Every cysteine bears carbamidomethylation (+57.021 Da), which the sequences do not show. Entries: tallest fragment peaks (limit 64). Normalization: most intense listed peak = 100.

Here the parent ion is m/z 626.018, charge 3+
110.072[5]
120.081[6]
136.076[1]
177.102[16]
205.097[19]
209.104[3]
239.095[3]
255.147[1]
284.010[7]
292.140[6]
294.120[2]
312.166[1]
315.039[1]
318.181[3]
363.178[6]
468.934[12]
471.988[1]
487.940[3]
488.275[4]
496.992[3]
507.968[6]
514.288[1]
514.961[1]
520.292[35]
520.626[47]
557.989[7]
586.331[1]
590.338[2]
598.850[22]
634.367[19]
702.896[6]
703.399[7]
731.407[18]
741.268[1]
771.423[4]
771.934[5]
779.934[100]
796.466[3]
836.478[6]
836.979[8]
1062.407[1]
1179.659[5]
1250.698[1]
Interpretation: GFLPGHAPFRPLGSLGPR
ID confidence: probable
Mods: none
Calculated monoisotopic mass: 1875.0268 Da
Intensity explained: 87%
Backbone bonds with an ion: 8 of 17
Protein match: Transport and Golgi organization protein 1 homolog (MIA3, Q5JRA6)
Location: 1834-1851
Protein's organism: Homo sapiens
Interpreted peaks: {"imm H": 110.072, "imm F": 120.081, "a2": 177.102, "b2": 205.097, "HA internal": 209.104, "y2-NH3": 255.147, "PGH internal": 292.140, "y3-NH3": 312.166, "b3": 318.181, "PGHA internal": 363.178, "y15³⁺": 520.292, "y15³⁺ isotope": 520.626, "y16³⁺": 557.989, "y6": 586.331, "y11-NH3²⁺": 590.338, "y11²⁺": 598.850, "y12²⁺": 634.367, "y13²⁺": 702.896, "y13²⁺ isotope": 703.399, "y14²⁺": 731.407, "y15-NH3²⁺": 771.423, "y15²⁺": 779.934, "y8": 796.466, "y16²⁺": 836.478, "y16²⁺ isotope": 836.979, "y11-NH3": 1179.659, "y12-NH3": 1250.698}

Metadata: The material is from Homo sapiens. Digestion: trypsin. Dissociation method: HCD.